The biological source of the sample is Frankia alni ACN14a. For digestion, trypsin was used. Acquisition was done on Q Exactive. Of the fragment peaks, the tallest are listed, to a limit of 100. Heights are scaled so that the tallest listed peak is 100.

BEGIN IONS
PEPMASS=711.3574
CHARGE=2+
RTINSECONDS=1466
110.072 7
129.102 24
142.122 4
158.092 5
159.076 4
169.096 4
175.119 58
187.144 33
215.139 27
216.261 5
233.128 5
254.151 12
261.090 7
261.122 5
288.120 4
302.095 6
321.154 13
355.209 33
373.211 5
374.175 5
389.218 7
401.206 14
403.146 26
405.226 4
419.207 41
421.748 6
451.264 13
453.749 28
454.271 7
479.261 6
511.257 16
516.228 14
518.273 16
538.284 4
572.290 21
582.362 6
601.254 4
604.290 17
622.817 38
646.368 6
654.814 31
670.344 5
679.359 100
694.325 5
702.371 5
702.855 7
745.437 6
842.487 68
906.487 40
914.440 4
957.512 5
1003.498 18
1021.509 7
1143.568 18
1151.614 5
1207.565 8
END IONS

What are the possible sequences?
ITGEDPYKVPM[+15.9949]R - almost certain

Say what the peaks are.
679.359  p-CH4SO^2+
842.487  y7-CH4SO
175.119  y1
419.207  y3
906.487  y7
622.817  y11-CH4SO^2+
187.144  a2
355.209  y3-CH4SO
654.814  y11^2+
453.749  y7^2+
215.139  b2
403.146  internal TGED
572.290  y10-CH4SO^2+
1003.498  b9
1143.568  y10-CH4SO
604.290  y10^2+
518.273  y4
511.257  y8^2+
516.228  b5
401.206  b4
254.151  b3-H2O
1207.565  y10
389.218  internal PYK
1021.509  y8
702.855  p-NH3^2+
421.748  y7-CH4SO^2+
745.437  y6-CH4SO
479.261  y8-CH4SO^2+
646.368  y5
302.095  internal GED
261.122  internal PY
158.092  y1-NH3
957.512  y8-CH4SO
233.128  internal PY-CO
288.120  internal TGE
405.226  y6^2+
159.076  internal TG